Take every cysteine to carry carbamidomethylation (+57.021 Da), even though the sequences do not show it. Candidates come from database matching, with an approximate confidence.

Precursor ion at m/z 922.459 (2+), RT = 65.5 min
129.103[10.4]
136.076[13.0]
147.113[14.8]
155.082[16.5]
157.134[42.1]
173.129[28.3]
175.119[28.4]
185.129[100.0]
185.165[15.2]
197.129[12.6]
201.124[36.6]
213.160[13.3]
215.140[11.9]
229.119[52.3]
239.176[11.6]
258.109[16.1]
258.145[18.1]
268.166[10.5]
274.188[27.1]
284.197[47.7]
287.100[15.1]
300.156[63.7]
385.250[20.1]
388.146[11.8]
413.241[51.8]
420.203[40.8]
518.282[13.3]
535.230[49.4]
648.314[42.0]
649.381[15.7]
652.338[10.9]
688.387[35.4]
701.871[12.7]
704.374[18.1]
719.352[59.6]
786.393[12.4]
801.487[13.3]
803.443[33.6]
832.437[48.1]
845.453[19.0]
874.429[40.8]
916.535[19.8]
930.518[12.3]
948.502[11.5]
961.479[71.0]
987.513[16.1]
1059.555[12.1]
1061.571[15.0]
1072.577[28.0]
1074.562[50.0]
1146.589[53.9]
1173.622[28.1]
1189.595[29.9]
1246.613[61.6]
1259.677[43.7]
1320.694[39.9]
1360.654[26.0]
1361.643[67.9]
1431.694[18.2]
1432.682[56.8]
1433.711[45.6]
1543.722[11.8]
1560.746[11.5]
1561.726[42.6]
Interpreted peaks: {"y1 +R": 175.119, "y3 +NM": 420.203, "y4 +D": 535.230, "y5 +I": 648.314, "y6 +A": 719.352, "y7 +L": 832.437, "y8 +E": 961.479, "y9 +I": 1074.562, "y10 +D": 1189.595, "y11 +G": 1246.613, "y12 +N": 1360.654, "y13 +A": 1431.694, "y14 +E": 1560.746, "b2 +AL": 185.129, "b3 +V": 284.197, "b4 +E": 413.241, "y14-NH3": 1543.722, "a2": 157.134, "a4": 385.250, "int LV-CO": 185.165, "int VE-CO": 201.124, "int LV": 213.160, "int VE": 229.119, "int NGD": 287.100, "int VEA": 300.156}
Potential peptides:
1) ALVEANGDIELAIDNMR | 0.90
Mods: none | Formula: C77H130N22O28S | Calculated monoisotopic mass: 1842.9146 Da | Cleavages seen: 14 of 16 | From protein: Elongation factor Ts (tsf, Q7N8P6) | Position in protein: 26-42 | Precursor neutral mass: 1842.903 Da | Stretches of unproven order: A1-L2, N15-M16

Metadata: The analysed material came from Photorhabdus laumondii. Proteins were subjected to digestion with trypsin. Instrument | Q Exactive.